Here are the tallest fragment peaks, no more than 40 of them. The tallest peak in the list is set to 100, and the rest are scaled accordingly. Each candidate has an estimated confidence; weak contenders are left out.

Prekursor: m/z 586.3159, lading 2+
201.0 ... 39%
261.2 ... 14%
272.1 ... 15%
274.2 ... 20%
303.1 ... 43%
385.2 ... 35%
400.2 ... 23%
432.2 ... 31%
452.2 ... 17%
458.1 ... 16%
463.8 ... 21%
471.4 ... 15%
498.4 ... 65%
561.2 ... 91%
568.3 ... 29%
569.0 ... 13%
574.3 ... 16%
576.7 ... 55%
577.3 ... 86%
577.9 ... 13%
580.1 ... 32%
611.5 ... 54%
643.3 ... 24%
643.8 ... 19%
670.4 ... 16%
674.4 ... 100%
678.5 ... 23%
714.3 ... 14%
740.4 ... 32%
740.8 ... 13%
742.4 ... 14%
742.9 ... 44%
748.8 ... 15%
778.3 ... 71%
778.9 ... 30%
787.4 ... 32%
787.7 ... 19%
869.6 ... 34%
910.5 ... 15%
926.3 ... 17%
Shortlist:
1. AAELLLEEGAR: very strong, 99%
Modified residues: none | Elemental formula: C50H86N14O18 | Intensity explained: 49% | Source protein: J domain-containing protein (AB1Y20_007407, A0AB34IV75) | Protein positions: 174-184 | Taxon: Prymnesium parvum | Neutral mass: 1170.617 Da | Order not shown by the fragments: A1-E3, G9-R11
Peak labels: 272.1 b3, 303.1 y3, 385.2 b4, 432.2 y4, 498.4 b5, 561.2 y5, 577.3 parent-H2O(2+), 611.5 b6, 674.4 y6, 740.4 b7, 787.4 y7, 869.6 b8

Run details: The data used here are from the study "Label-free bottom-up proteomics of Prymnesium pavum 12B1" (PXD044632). The sample comes from Prymnesium parvum. Experimental condition: strain: 12B1; material: lyophilized cell pellet; extract: tryptic peptides (urea/SDS lysate). Proteolysis was carried out with trypsin. MS instrument: Orbitrap Fusion | fragmentation: CID. The fragment scans are low resolution (about ±0.5 m/z).